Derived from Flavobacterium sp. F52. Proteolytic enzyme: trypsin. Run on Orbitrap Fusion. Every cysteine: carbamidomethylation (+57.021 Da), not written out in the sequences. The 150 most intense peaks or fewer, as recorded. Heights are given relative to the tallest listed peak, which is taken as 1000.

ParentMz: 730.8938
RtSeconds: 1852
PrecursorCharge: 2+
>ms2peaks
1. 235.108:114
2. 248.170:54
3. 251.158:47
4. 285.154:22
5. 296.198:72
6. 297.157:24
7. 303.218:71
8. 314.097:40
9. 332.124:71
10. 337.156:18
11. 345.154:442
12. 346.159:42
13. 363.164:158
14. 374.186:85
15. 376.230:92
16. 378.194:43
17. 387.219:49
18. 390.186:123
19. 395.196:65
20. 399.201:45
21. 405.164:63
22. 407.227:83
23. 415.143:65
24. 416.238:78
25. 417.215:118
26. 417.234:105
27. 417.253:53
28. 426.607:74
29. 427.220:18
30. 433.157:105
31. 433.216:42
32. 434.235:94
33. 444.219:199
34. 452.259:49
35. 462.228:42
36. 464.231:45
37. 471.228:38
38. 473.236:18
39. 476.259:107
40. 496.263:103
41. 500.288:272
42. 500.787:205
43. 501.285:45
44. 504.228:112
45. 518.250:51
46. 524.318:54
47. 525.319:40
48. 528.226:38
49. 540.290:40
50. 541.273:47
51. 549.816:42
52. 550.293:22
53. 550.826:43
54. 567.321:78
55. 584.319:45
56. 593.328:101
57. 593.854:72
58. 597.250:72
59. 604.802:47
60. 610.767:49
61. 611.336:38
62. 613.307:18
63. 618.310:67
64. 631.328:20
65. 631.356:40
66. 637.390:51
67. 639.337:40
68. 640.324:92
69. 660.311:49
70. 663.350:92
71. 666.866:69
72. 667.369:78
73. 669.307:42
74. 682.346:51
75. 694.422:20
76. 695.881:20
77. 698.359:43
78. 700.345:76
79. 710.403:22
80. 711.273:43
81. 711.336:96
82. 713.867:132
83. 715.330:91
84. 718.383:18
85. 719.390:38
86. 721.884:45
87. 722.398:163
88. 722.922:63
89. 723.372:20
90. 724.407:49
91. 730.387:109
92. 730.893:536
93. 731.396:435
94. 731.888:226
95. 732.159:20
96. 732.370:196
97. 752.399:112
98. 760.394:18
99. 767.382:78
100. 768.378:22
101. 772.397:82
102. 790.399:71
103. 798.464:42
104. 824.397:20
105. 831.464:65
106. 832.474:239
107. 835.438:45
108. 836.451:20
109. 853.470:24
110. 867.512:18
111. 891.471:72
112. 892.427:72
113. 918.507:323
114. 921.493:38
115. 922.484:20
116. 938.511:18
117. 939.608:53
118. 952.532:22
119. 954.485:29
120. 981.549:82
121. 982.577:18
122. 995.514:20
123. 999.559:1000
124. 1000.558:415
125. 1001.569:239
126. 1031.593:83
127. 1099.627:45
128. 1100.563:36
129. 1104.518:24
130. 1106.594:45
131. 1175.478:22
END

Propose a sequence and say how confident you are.
AGFSVPAHGLYLTK (very high)

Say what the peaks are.
637.390 y5, 831.464 y7, 416.238 y7^2+, 999.559 y9, 500.288 y9^2+, 549.816 y10^2+, 593.328 y11^2+, 666.866 y12^2+, 363.164 b4, 462.228 b5, 767.382 b8, 824.397 b9, 1100.563 b11, 407.227 y7-18^2+, 981.549 y9-18, 584.319 y11-18^2+, 345.154 b4-18, 444.219 b5-18, 541.273 b6-18, 434.235 a5, 721.884 p-18^2+, 730.893 p^2+, 476.259 internal PAHGL, 346.159 b4-18 iso1, 500.787 y9^2+ iso1, 501.285 y9^2+ iso2, 667.369 y12^2+ iso1, 731.396 p^2+ iso1, 768.378 b8 iso1, 1000.558 y9 iso1, 1001.569 y9 iso2

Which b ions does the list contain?
b4, b5, b8, b9 and b11.